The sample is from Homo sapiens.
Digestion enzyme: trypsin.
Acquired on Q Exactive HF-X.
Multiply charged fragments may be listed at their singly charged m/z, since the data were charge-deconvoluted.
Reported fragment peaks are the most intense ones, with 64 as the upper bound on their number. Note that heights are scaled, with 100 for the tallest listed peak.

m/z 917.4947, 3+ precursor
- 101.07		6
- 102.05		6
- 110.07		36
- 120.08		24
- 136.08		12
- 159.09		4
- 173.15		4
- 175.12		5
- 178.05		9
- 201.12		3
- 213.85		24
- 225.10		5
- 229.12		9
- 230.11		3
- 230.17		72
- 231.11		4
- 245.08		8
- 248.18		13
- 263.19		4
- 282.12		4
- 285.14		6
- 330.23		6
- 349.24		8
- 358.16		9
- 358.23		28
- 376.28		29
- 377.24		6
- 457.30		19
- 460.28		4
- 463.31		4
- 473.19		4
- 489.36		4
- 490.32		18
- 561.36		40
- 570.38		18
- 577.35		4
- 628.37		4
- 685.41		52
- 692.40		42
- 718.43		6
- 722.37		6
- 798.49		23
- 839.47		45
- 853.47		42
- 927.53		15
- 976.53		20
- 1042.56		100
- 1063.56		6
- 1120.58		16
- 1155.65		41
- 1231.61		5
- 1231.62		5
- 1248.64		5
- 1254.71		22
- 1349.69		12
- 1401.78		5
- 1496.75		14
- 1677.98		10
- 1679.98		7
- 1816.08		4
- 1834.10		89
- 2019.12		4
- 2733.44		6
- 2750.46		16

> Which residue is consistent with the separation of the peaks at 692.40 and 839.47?
The separation is 147.07, consistent with phenylalanine (F) at residue mass 147.07.

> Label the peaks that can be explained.
y1 +K(tmt) (376.28), y2 +N (490.32), y3 +A (561.36), y4 +M (692.40), y5 +F (839.47), y6 +H (976.53), y7 +S (1063.56), y8 +G (1120.58), y9 +Q (1248.64), y10 +T (1349.69), y11 +F (1496.75), b1 +(tmt)-Q (358.23), b2 +V (457.30), b3 +L (570.38), b4 +D (685.41), b5 +L (798.49), b6 +E (927.53), b7 +D (1042.56), b8 +L (1155.65), b9 +V (1254.71), b10 +F (1401.78), y9-NH3 (1231.61), a1 (330.23), precursor (2750.46), internal-LD-CO (201.12), internal-SH (225.10), internal-LD (229.12), internal-TQ (230.11), internal-ED (245.08), internal-GSH (282.12), internal-HF (285.14), internal-DLE (358.16), internal-DLED (473.19), imm. Q (101.07), imm. E (102.05), imm. H (110.07), imm. F (120.08), intact tag (230.17)

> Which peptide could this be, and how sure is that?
{"(tmt)-QVLDLEDLVFTQGSHFMANK(tmt)": "99%"}